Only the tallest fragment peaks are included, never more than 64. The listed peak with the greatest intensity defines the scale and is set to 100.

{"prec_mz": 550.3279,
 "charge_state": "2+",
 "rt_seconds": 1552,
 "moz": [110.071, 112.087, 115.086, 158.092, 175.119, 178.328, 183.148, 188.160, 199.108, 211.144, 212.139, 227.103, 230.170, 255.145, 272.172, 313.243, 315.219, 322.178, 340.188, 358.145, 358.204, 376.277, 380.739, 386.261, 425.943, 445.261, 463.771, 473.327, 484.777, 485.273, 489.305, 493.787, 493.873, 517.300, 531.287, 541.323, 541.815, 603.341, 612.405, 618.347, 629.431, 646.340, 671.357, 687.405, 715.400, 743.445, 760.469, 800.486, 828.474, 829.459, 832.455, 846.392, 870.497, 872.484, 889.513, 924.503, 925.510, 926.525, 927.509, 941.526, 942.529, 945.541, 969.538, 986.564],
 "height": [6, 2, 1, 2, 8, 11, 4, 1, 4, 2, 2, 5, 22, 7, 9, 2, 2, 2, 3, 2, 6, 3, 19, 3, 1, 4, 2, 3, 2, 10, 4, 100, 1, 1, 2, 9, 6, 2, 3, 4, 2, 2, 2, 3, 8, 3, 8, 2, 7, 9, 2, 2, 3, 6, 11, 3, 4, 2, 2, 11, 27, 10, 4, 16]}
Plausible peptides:
#1 LPEMK(tmt)PR | 99%
Error: -0.9 ppm | Share of listed intensity explained: 67% | Protein's organism: Homo sapiens | Residues the ladder does not order: none
Peak assignments:
175.119  y1 +R
272.172  y2 +P
629.431  y3 +K(tmt)
760.469  y4 +M
380.739  y4++
889.513  y5 +E
445.261  y5++
986.564  y6 +P
493.787  y6++
211.144  b2 +LP
340.188  b3 +E
158.092  y1-NH3
255.145  y2-NH3
612.405  y3-NH3
743.445  y4-NH3
872.484  y5-NH3
969.538  y6-NH3
484.777  y6-H2O++
485.273  y6-NH3++
322.178  b3-H2O
183.148  a2
541.323  precursor-H2O++
541.815  precursor-NH3++
199.108  int PE-CO
227.103  int PE
358.145  int PEM
489.305  int MK(tmt)
618.347  int EMK(tmt)
715.400  int PEMK(tmt)
112.087  imm. R-NH3
230.170  tag ion

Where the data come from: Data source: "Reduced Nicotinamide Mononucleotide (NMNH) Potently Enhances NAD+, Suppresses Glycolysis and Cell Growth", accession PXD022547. This one is from Homo sapiens. Experimental condition: material: cultured cells. Digestion: trypsin. Setup: Orbitrap Fusion Lumos, HCD.